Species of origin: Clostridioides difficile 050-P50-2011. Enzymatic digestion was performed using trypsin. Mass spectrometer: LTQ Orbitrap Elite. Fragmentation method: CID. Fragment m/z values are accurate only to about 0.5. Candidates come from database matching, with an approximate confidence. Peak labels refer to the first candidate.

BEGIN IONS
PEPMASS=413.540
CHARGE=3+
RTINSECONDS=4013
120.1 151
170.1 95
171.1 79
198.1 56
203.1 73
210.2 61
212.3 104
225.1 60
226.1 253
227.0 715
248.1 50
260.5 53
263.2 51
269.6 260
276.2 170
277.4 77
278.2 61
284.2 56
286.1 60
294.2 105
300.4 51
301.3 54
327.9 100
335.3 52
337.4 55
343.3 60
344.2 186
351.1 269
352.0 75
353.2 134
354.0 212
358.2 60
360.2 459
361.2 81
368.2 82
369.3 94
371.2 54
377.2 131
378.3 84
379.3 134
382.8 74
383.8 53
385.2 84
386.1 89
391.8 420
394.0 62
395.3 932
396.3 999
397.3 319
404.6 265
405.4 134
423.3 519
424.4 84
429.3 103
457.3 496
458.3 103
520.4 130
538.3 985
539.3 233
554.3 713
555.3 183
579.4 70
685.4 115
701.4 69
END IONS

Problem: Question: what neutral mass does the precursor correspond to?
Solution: In daltons, 1237.598, from (m/z − 1.00728) × 3.

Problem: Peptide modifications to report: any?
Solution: Nope.

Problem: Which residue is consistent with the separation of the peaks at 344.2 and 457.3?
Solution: The match is leucine or isoleucine (L/I): gap 113.1, residue mass 113.1.

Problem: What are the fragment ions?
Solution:
immonium F 120.1
y3++ 212.3
y2 276.2
y5++ 343.3
b3 344.2
y6++ 391.8
y3 423.3
y3 iso1 424.4
b4 457.3
b4 iso1 458.3
y4 538.3
y4 iso1 539.3
b5 554.3
b5 iso1 555.3
y5 685.4
b6 701.4

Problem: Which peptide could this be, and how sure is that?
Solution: {"VDEIPFDFTR": 0.99}

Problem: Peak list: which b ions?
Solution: b3, b4, b5 and b6.

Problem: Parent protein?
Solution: Magnesium-transporting ATPase, P-type 1 (mgtA_1, A0AAX3GZ15), residues 439 to 448 (other genes whose proteins hold it: 1).

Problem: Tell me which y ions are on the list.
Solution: y2, y3, y4, y5 and y6.